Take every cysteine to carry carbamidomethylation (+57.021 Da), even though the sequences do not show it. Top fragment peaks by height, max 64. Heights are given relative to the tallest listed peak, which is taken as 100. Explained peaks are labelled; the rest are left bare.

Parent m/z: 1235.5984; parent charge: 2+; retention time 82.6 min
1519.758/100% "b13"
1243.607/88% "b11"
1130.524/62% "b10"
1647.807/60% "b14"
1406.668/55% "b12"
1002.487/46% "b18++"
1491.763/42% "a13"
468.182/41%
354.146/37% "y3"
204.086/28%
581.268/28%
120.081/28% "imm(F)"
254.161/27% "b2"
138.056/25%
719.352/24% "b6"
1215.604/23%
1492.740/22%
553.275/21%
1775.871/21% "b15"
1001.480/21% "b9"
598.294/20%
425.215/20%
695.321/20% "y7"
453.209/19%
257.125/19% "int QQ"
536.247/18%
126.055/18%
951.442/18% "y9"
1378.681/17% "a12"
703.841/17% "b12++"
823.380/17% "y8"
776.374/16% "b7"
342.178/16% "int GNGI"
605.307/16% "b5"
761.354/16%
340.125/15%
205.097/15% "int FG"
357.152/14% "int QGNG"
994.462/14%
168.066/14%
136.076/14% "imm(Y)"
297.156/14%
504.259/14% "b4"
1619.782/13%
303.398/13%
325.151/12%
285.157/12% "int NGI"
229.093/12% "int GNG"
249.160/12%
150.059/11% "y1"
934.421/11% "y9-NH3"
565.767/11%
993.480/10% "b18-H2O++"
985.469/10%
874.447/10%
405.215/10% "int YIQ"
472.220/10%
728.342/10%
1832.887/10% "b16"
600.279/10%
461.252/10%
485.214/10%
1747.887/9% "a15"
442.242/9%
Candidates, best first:
- RPSYTNGPQEIYIQQGNGIFGM: 0.99
Modified residues: none; Molecular formula: C109H164N30O34S; Calculated monoisotopic mass: 2469.1747 Da; Mass error: +3.1 ppm; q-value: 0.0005; Order taken from the database: R1-P2, S3-Y4, P8-Q9, N17-G18, F20-G21

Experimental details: The proteins had been digested by trypsin. Fragmentation: HCD.